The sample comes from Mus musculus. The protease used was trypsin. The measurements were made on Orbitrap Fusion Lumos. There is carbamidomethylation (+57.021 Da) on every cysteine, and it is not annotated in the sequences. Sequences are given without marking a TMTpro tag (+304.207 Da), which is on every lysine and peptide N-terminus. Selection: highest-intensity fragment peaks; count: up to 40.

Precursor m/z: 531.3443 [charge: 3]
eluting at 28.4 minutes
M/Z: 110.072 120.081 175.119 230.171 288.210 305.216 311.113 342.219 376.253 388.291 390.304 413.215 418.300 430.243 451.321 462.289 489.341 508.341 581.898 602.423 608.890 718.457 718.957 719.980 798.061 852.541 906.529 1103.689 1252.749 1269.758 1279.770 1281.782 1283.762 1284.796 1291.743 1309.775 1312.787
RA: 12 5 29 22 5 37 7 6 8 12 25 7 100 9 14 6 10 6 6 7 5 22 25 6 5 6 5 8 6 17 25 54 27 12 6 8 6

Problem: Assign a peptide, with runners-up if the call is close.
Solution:
1. ALLQKPSAR (prob. 0.98)

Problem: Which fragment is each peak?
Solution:
m/z 175.119: y1
m/z 305.216: whole tag
m/z 376.253: b1
m/z 413.215: y4-NH3
m/z 430.243: y4
m/z 489.341: b2
m/z 581.898: b5^2
m/z 602.423: b3
m/z 608.890: y8^2
m/z 1103.689: y7

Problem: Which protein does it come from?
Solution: Metabotropic glutamate receptor 2 (Grm2, Q14BI2), residues 256 to 264.

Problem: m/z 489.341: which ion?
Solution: m/z 489.341 corresponds to b2, i.e. the first 2 residues (AL), charge 1+.

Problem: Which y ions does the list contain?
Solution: y1, y4, y7 and y8.

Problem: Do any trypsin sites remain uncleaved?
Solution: None.